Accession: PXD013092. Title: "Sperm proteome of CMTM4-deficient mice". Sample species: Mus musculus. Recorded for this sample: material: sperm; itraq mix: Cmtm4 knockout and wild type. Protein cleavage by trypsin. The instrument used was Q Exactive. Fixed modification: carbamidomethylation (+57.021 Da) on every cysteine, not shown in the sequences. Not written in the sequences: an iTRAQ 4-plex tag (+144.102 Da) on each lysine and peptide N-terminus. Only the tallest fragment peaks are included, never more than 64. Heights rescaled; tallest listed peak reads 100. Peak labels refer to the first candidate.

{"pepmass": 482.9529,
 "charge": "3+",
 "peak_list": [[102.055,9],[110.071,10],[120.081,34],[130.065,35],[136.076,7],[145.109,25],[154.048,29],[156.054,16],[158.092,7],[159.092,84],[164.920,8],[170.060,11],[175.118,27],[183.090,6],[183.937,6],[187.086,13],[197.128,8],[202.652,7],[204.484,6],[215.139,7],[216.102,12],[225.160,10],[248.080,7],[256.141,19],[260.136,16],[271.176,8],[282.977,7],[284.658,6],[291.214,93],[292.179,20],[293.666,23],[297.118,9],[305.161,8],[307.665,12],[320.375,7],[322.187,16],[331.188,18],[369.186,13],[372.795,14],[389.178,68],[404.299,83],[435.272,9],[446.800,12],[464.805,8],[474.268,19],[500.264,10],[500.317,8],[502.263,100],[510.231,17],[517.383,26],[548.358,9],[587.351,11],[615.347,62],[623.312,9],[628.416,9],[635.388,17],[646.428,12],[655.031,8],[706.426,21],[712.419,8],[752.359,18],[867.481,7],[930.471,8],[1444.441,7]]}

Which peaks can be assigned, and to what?
291.214,y1 +K
404.299,y2 +L
202.652,y2 2+
517.383,y3 +I
646.428,y4 +E
587.351,y8 2+
389.178,b2 +ED
502.263,b3 +L
615.347,b4 +I
930.471,b6 +WE
628.416,y4-H2O
474.268,a3
102.055,imm E
159.092,imm W
145.109,cleaved tag

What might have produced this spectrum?
EDLIWEILK (confidence 99%)

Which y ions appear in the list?
y1, y2, y3, y4 and y8.

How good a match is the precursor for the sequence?
The mass error is -0.3 ppm, as the calculated m/z is 482.9531.